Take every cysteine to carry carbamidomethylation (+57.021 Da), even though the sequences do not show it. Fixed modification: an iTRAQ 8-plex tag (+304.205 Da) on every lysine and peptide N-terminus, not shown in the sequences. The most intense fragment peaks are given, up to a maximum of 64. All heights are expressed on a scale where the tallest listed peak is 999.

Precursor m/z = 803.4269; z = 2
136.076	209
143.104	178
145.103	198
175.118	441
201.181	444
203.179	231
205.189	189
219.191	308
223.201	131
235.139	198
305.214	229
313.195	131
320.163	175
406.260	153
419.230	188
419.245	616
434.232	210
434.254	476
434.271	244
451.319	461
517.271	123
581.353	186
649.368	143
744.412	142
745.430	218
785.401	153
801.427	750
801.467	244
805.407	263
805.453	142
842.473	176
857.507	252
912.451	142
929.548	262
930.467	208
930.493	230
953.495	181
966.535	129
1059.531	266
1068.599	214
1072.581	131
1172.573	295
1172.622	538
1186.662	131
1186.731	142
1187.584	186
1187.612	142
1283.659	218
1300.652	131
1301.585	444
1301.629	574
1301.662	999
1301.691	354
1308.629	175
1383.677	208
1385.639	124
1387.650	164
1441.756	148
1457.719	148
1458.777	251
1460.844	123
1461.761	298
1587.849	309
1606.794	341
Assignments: 175.118 [y1] | 419.245 [y3] | 801.427 [y7] | 930.467 [y8] | 1059.531 [y9] | 434.254 [b1] | 1072.581 [b7] | 1187.612 [b8] | 912.451 [y8-18] | 1300.652 [b9-18] | 406.260 [a1] | 305.214 [tag ion]
Sequence: ELEEPAVDMLR, 0.99
Modifications: only the fixed ones | Calculated monoisotopic mass: 1604.8387 Da | Error: +0.4 ppm | Species: Felis catus | Measured neutral mass: 1604.839 Da | Order not fixed by the main ion series: P5-V7, M9-L10

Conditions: This one is from Felis catus. The sample: time: 7 days post-infection. Protease used: trypsin. Instrument = TripleTOF 5600.